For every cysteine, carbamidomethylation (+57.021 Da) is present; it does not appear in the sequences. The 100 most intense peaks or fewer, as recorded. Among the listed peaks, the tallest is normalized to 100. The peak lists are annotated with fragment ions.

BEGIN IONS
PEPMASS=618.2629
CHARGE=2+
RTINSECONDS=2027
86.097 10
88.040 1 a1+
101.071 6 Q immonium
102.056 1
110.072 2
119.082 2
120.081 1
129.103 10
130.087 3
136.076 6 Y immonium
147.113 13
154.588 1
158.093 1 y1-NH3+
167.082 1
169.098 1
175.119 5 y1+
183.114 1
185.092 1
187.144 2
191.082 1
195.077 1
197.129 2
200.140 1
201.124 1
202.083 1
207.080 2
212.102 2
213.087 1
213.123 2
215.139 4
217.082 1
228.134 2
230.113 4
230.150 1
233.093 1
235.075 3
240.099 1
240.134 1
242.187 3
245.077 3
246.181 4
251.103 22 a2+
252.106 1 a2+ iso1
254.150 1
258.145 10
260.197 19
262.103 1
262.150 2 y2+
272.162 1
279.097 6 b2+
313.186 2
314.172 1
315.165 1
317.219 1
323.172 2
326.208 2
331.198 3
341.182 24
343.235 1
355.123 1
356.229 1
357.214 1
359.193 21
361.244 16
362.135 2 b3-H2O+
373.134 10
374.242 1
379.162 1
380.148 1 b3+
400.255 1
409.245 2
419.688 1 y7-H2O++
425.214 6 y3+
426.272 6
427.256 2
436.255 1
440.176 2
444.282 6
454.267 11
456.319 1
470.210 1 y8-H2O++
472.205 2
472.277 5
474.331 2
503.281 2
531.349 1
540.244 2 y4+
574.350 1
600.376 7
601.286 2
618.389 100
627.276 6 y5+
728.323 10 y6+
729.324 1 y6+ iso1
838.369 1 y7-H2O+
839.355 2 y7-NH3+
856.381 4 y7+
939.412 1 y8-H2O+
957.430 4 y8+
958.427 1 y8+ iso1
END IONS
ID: DYTQTSDYSR
Conf.: very strong
Elemental formula: C51H74N14O22 | Theoretical neutral mass: 1234.5102 Da | Intensity explained: 20% | Bonds covered: 8 of 9 | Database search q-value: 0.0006 | Organism: Caenorhabditis elegans | Observed mass: 1234.511 Da | Order taken from the database: D1-Y2

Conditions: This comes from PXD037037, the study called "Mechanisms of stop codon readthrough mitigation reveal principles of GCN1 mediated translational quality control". The study covers Caenorhabditis elegans and Homo sapiens. The protein sample was treated with trypsin for digestion. Fragment spectra were generated by HCD and measured on Q Exactive HF.